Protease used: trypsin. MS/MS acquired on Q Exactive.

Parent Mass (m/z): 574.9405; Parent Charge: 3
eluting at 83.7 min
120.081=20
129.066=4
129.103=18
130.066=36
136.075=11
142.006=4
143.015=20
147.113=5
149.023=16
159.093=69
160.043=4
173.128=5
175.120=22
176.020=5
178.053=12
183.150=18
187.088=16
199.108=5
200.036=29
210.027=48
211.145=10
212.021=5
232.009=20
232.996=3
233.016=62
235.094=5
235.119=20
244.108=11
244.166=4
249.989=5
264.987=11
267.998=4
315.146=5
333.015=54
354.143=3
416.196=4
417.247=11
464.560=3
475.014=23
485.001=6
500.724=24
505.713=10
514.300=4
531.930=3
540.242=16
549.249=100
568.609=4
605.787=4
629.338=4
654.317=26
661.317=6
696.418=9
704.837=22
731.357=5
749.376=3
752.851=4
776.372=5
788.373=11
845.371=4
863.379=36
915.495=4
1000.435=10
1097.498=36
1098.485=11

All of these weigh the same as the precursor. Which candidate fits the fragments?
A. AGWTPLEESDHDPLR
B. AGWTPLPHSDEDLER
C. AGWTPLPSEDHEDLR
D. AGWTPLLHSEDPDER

Answer: B
b and y ions that find a matching peak: 9 for A, 14 for B, 11 for C and 9 for D.

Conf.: secure
Explained peaks: 129.066 b2 | 159.093 imm W | 175.120 y1 | 315.146 b3 | 416.196 b4 | 417.247 y3 | 500.724 y8++ | 540.242 y9-H2O++ | 549.249 y9++ | 605.787 y10++ | 654.317 y11++ | 661.317 y5 | 704.837 y12++ | 845.371 y7-H2O | 863.379 y7 | 1000.435 y8 | 1097.498 y9